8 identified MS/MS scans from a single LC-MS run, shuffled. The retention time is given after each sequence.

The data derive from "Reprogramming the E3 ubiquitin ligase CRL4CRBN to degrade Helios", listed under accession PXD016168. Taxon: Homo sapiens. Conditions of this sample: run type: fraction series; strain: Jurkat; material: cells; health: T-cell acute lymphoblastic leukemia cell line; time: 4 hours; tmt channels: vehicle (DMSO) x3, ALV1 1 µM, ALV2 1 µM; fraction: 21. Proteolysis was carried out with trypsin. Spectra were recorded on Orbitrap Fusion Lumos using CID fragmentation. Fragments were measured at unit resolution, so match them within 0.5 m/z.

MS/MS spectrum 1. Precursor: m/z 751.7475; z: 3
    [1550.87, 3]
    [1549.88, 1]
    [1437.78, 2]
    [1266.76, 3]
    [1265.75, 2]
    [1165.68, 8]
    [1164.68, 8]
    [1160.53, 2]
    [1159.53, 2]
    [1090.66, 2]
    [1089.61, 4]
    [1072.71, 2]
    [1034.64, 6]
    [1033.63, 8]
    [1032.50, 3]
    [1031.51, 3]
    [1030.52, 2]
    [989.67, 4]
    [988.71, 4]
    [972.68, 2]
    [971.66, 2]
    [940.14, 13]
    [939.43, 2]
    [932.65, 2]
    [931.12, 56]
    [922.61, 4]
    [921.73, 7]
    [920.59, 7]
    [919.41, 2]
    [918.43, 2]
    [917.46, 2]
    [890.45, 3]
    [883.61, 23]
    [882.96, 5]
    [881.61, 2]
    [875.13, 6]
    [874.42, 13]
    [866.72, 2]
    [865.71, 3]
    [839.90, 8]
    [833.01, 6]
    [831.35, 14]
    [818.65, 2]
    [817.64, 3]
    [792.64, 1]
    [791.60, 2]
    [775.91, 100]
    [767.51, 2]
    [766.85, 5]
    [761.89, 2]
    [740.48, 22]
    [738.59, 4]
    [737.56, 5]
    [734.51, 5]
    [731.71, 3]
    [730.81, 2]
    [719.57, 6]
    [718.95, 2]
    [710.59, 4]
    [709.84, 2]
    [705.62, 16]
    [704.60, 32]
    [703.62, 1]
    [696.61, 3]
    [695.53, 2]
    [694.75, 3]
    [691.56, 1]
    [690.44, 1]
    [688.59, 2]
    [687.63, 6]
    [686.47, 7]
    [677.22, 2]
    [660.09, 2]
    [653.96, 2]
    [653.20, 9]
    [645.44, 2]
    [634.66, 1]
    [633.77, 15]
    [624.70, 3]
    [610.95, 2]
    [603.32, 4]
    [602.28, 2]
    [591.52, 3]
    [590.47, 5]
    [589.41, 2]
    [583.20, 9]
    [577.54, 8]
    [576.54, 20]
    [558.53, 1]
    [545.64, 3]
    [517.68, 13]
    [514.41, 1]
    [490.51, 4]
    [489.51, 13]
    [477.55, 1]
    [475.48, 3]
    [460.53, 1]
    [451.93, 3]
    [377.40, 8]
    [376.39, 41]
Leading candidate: (tmt)-MVETTELMTGNIQSLK(tmt) 99%
Peaks accounted for:
| m/z | ion |
|---|---|
| 376.39 | y1 |
| 377.40 | y1 M+1 |
| 489.51 | y2 |
| 490.51 | y2 M+1 |
| 545.64 | y8^2 |
| 576.54 | y3 |
| 577.54 | y3 M+1 |
| 583.20 | b8^2 |
| 589.41 | b3 |
| 610.95 | y9^2 |
| 633.77 | b9^2 |
| 653.20 | b10-18^2 |
| 704.60 | y4 |
| 705.62 | y4 M+1 |
| 718.95 | b11^2 |
| 817.64 | y5 |
| 818.65 | y5 M+1 |
| 833.01 | y13^2 |
| 839.90 | b13^2 |
| 874.42 | b14-18^2 or b14-17^2 |
| 920.59 | b6 |
| 971.66 | y7-17 |
| 972.68 | y7-17 M+1 |
| 988.71 | y7 |
| 1033.63 | b7 |
| 1034.64 | b7 M+1 |
| 1164.68 | b8 |
| 1265.75 | b9 |
| 1549.88 | b12 |
RT: 180.5 min

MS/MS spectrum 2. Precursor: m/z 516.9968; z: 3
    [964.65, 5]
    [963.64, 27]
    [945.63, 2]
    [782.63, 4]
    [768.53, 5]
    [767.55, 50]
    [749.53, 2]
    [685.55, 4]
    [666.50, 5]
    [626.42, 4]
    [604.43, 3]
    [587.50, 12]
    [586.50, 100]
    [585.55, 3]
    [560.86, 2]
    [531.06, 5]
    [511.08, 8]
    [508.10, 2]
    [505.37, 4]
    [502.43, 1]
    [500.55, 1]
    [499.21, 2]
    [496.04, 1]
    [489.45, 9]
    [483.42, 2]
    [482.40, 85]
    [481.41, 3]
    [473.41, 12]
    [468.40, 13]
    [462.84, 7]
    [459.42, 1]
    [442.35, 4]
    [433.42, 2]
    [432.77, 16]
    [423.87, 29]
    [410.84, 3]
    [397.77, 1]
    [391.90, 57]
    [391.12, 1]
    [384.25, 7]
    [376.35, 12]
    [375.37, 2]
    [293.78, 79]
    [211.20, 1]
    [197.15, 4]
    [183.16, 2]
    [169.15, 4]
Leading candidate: (tmt)-EPPLTPVPLK(tmt) 99%
Peaks accounted for:
| m/z | ion |
|---|---|
| 293.78 | y3^2 |
| 375.37 | b5-18^2 |
| 376.35 | y1 |
| 384.25 | b5^2 |
| 391.90 | y5^2 |
| 423.87 | b6-18^2 |
| 432.77 | b6^2 |
| 442.35 | y6^2 |
| 473.41 | b7-18^2 |
| 482.40 | b7^2 |
| 489.45 | y2 |
| 511.08 | precursor-18^3 |
| 531.06 | b8^2 |
| 586.50 | y3 |
| 666.50 | b4 |
| 685.55 | y4 |
| 749.53 | b5-18 |
| 767.55 | b5 |
| 768.53 | b5 M+1 |
| 782.63 | y5 |
| 945.63 | b7-18 |
| 963.64 | b7 |
| 964.65 | b7 M+1 |
RT: 135.0 min

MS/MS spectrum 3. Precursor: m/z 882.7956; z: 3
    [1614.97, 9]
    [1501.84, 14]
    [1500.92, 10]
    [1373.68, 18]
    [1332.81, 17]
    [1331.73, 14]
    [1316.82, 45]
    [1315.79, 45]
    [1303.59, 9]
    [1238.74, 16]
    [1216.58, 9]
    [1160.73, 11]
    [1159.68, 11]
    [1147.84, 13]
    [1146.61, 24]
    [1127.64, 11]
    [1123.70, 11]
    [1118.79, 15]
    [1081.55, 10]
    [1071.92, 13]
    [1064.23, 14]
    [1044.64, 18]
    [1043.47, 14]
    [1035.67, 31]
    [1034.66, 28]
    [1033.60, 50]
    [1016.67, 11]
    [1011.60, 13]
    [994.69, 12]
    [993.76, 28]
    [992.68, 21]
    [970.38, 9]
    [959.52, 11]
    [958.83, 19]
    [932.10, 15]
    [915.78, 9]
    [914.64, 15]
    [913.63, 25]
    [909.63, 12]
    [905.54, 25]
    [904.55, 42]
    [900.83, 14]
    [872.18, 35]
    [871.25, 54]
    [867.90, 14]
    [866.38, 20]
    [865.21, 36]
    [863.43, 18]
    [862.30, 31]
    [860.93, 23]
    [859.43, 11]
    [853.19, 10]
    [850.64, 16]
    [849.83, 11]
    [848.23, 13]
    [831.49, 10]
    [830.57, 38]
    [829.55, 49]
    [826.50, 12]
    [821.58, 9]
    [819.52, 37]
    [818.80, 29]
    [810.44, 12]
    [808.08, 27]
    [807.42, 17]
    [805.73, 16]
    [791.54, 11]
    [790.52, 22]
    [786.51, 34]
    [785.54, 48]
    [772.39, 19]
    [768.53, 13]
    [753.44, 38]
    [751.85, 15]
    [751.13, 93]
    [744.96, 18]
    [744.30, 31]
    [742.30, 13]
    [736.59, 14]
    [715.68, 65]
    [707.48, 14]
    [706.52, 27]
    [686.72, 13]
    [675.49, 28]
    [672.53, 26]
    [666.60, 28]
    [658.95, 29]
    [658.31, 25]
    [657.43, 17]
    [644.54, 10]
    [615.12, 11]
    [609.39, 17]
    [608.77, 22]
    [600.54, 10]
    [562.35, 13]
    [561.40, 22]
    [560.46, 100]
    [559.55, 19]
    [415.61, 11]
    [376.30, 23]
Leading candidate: (tmt)-SELLIQMDGVGGALENDDPSK(tmt) 99%
Peaks accounted for:
| m/z | ion |
|---|---|
| 376.30 | y1 |
| 560.46 | y3 |
| 561.40 | y3 M+1 |
| 644.54 | a4 |
| 657.43 | y4-18 or y11-18^2 |
| 666.60 | y11^2 |
| 672.53 | b4 |
| 675.49 | y4 |
| 715.68 | b12^2 |
| 744.30 | y13^2 |
| 751.13 | b13^2 |
| 785.54 | b5 |
| 790.52 | y5 |
| 791.54 | y5 M+1 |
| 904.55 | y6 |
| 905.54 | y6 M+1 |
| 913.63 | b6 |
| 914.64 | b6 M+1 |
| 1033.60 | y7 |
| 1034.66 | y7 M+1 |
| 1044.64 | b7 or y18^2 |
| 1146.61 | y8 |
| 1159.68 | b8 |
| 1315.79 | b10 |
| 1316.82 | b10 M+1 |
| 1331.73 | y11 |
| 1500.92 | b13 |
RT: 183.9 min

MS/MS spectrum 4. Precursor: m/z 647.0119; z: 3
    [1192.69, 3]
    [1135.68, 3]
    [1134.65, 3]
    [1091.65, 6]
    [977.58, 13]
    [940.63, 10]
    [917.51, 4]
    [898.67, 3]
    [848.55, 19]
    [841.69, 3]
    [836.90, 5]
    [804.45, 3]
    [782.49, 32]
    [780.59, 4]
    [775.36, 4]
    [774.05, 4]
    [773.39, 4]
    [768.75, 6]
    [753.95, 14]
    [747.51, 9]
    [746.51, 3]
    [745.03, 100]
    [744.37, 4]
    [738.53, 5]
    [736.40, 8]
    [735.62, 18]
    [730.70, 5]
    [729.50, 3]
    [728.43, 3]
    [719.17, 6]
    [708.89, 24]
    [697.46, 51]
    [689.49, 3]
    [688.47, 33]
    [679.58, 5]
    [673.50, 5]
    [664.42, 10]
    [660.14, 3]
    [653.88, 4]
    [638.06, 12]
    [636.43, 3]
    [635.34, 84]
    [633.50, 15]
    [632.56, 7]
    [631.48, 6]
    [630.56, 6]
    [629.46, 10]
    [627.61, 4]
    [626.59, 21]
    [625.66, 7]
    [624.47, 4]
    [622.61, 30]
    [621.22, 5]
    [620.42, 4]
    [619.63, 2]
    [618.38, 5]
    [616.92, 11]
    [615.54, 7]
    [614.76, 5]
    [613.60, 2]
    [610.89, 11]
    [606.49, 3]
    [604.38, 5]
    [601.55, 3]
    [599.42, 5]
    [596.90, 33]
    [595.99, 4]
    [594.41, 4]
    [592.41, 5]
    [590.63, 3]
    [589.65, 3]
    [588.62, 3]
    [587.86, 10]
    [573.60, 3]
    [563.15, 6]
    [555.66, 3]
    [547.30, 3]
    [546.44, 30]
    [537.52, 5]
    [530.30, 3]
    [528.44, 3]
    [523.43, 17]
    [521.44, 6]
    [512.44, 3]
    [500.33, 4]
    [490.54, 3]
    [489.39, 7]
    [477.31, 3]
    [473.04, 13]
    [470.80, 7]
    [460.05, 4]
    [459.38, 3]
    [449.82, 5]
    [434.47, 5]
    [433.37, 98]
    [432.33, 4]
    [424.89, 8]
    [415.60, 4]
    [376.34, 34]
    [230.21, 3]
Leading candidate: (tmt)-SSAEMIENTNSLGK(tmt) 99%
Peaks accounted for:
| m/z | ion |
|---|---|
| 376.34 | y1 |
| 433.37 | y2 |
| 434.47 | y2 M+1 |
| 473.04 | y7-18^2 |
| 528.44 | y3-18 |
| 587.86 | b9-18^2 |
| 596.90 | b9^2 |
| 604.38 | b4 |
| 633.50 | y4 |
| 688.47 | b11-18^2 |
| 697.46 | b11^2 |
| 729.50 | y5-18 |
| 745.03 | b12-18^2 |
| 747.51 | y5 |
| 753.95 | b12^2 |
| 782.49 | b13^2 |
| 848.55 | y6 or b6 |
| 977.58 | b7 |
| 1192.69 | b9 |
RT: 77.2 min

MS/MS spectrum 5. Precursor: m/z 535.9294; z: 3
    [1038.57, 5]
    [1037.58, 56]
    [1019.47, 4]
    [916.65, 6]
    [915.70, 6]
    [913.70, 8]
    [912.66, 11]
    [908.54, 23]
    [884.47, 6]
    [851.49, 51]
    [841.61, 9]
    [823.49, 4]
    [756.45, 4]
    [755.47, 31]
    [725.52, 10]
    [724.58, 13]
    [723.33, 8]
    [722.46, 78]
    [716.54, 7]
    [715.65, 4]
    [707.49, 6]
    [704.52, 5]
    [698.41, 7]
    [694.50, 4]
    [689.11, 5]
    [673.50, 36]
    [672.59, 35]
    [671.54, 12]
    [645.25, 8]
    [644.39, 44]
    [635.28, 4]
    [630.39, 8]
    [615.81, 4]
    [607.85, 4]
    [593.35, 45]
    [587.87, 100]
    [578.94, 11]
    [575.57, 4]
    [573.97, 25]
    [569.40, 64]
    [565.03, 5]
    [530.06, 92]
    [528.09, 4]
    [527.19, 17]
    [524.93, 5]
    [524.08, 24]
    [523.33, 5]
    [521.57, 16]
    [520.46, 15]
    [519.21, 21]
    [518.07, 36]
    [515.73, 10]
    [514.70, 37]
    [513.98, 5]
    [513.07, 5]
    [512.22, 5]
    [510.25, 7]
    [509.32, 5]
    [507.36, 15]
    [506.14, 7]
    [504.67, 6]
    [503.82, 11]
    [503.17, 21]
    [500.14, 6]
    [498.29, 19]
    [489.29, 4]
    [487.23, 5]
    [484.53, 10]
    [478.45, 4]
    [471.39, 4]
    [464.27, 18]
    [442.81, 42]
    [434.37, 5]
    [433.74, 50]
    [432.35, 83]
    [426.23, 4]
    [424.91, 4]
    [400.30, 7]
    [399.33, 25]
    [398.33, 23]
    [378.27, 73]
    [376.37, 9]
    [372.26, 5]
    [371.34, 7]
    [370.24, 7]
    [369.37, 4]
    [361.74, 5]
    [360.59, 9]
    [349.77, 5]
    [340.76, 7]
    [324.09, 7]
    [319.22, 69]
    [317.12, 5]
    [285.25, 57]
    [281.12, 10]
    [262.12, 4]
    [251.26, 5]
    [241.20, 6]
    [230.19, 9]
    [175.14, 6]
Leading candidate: (tmt)-SFEEEGEHLGSR 99%
Peaks accounted for:
| m/z | ion |
|---|---|
| 175.14 | y1 |
| 285.25 | y5^2 |
| 319.22 | y3 |
| 349.77 | y6^2 |
| 378.27 | y7^2 |
| 432.35 | y4 |
| 442.81 | y8^2 |
| 464.27 | b2 |
| 498.29 | y9-18^2 |
| 507.36 | y9^2 |
| 530.06 | precursor-18^3 |
| 569.40 | y5 |
| 578.94 | b8-18^2 |
| 587.87 | b8^2 |
| 593.35 | b3 |
| 644.39 | b9^2 |
| 698.41 | y6 |
| 716.54 | b11^2 |
| 722.46 | b4 |
| 723.33 | b4 M+1 |
| 755.47 | y7 |
| 756.45 | y7 M+1 |
| 851.49 | b5 |
| 884.47 | y8 |
| 908.54 | b6 |
| 1037.58 | b7 |
| 1038.57 | b7 M+1 |
RT: 29.4 min

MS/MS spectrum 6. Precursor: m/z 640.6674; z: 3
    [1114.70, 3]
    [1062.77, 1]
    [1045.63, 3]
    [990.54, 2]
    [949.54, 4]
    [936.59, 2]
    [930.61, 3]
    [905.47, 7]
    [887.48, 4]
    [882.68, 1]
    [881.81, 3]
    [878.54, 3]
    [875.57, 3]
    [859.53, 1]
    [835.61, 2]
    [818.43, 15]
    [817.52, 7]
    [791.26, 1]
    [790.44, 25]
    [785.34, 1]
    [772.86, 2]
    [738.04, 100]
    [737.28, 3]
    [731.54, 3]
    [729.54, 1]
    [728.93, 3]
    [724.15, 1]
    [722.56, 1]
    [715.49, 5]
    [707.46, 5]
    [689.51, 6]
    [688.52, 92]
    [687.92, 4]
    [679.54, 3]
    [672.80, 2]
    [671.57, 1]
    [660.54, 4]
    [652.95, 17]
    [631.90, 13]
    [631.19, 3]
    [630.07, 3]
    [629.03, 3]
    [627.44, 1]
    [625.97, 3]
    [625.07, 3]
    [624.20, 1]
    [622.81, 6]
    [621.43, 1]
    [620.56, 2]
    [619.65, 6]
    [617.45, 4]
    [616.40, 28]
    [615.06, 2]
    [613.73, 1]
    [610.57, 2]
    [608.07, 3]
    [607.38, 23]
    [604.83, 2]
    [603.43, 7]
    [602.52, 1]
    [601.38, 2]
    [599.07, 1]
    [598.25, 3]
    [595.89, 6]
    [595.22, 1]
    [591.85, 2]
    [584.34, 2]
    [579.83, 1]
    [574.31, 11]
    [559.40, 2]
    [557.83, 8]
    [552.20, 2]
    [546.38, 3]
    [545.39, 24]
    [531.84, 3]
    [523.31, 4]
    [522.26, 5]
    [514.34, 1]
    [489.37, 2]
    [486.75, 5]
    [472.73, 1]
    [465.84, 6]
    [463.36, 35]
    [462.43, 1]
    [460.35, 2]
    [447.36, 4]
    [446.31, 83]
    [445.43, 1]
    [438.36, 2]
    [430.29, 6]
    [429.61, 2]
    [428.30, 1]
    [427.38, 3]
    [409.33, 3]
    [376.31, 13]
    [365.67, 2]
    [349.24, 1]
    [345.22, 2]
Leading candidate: (tmt)-MQSLQLDC(cam)VAVPSSR 99%
Peaks accounted for:
| m/z | ion |
|---|---|
| 438.36 | y8^2 |
| 446.31 | y4 |
| 447.36 | y4 M+1 |
| 545.39 | y5 |
| 546.38 | y5 M+1 |
| 607.38 | y11-18^2 |
| 616.40 | y6 |
| 617.45 | y6 M+1 |
| 652.95 | b9^2 |
| 688.52 | b10^2 |
| 715.49 | y7 |
| 738.04 | b11^2 |
| 817.52 | b5 |
| 875.57 | y8 |
| 930.61 | b6 |
| 990.54 | y9 |
| 1045.63 | b7 |
RT: 122.8 min

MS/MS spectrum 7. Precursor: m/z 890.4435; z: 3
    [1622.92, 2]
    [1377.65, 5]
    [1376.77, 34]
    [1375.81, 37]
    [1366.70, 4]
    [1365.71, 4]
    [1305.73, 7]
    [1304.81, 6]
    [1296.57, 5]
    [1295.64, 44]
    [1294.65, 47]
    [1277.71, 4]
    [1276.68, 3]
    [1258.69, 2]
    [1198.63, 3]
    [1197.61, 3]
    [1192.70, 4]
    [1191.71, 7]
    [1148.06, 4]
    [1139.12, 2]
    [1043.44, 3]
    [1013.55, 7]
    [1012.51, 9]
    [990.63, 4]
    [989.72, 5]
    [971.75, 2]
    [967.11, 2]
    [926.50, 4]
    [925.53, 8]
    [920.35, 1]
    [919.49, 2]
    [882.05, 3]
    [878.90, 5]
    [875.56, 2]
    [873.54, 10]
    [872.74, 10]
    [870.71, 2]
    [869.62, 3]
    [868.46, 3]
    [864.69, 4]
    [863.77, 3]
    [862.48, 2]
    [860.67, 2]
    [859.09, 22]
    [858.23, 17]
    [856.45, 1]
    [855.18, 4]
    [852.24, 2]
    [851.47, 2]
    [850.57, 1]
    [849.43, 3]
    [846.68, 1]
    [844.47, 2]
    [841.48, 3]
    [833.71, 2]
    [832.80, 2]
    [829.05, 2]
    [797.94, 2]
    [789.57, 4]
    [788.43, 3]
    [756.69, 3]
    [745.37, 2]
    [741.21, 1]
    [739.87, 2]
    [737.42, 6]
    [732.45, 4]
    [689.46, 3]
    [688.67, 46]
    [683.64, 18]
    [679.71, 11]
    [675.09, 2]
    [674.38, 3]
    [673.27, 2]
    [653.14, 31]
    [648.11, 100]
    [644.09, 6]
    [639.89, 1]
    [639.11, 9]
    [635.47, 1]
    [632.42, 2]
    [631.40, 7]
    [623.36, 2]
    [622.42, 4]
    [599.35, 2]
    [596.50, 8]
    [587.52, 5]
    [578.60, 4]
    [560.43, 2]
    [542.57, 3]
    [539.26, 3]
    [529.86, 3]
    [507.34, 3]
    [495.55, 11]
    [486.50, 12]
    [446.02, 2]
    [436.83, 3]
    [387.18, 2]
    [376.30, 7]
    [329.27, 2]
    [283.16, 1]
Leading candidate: (tmt)-VSGSATGTVSDLAPGQSGMDDMK(tmt) 99%
Peaks accounted for:
| m/z | ion |
|---|---|
| 329.27 | b1 |
| 376.30 | y1 |
| 486.50 | b9-18^2 |
| 495.55 | b9^2 |
| 507.34 | y2 |
| 560.43 | b4 |
| 596.50 | b11^2 |
| 622.42 | y3 |
| 623.36 | y3 M+1 |
| 631.40 | b5 |
| 632.42 | b5 M+1 |
| 648.11 | y10^2 |
| 653.14 | b12^2 |
| 679.71 | b13-18^2 |
| 683.64 | y11^2 |
| 688.67 | b13^2 |
| 732.45 | b6 |
| 737.42 | y4 |
| 789.57 | b7 |
| 868.46 | y5 |
| 872.74 | b17^2 |
| 925.53 | y6 |
| 926.50 | y6 M+1 |
| 967.11 | b19^2 |
| 989.72 | b9 |
| 1012.51 | y7 |
| 1013.55 | y7 M+1 |
| 1191.71 | b11 |
| 1192.70 | b11 M+1 |
| 1197.61 | y9 |
| 1198.63 | y9 M+1 |
| 1276.68 | y10-18 |
| 1277.71 | y10-17 |
| 1294.65 | y10 |
| 1295.64 | y10 M+1 |
| 1304.81 | b12 |
| 1365.71 | y11 |
| 1366.70 | y11 M+1 |
| 1375.81 | b13 |
| 1376.77 | b13 M+1 |
RT: 112.6 min

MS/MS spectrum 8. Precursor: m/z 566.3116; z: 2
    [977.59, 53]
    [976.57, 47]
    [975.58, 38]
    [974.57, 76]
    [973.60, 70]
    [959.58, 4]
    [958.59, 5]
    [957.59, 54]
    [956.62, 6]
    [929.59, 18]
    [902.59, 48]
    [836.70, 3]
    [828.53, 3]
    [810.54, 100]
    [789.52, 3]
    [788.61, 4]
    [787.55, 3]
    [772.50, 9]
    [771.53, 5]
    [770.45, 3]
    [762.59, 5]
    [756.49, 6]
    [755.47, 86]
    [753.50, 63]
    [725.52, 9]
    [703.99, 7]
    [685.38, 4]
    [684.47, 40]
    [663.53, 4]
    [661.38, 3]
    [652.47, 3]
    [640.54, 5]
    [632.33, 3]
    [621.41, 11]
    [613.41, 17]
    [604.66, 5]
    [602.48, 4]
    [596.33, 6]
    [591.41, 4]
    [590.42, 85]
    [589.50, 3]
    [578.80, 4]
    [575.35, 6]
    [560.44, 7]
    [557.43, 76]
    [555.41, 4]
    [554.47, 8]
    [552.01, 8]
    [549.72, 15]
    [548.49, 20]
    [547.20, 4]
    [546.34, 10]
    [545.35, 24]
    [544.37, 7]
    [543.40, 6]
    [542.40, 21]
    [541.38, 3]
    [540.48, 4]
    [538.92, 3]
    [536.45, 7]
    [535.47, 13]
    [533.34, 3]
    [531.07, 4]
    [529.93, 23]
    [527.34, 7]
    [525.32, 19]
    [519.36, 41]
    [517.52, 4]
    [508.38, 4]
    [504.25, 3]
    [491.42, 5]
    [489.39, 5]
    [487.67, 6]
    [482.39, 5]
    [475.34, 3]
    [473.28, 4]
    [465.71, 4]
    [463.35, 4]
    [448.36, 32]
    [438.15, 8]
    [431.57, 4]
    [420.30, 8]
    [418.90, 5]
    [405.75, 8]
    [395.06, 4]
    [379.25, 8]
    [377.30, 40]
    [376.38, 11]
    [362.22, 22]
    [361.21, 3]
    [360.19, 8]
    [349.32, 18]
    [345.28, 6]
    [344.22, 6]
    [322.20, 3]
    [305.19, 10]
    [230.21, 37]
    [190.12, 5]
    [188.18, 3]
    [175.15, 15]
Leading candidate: (tmt)-FAAAYGFR 99%
Peaks accounted for:
| m/z | ion |
|---|---|
| 175.15 | y1 |
| 305.19 | y2-17 |
| 322.20 | y2 |
| 349.32 | a1 |
| 362.22 | y3-17 |
| 377.30 | b1 |
| 379.25 | y3 |
| 420.30 | a2 |
| 448.36 | b2 |
| 491.42 | a3 |
| 519.36 | b3 |
| 525.32 | y4-17 |
| 542.40 | y4 |
| 543.40 | y4 M+1 |
| 557.43 | precursor-18^2 |
| 590.42 | b4 |
| 591.41 | b4 M+1 |
| 596.33 | y5-17 |
| 613.41 | y5 |
| 684.47 | y6 |
| 685.38 | y6 M+1 |
| 725.52 | a5 |
| 753.50 | b5 |
| 755.47 | y7 |
| 756.49 | y7 M+1 |
| 810.54 | b6 |
| 929.59 | a7 |
| 957.59 | b7 |
| 958.59 | b7 M+1 |
RT: 94.1 min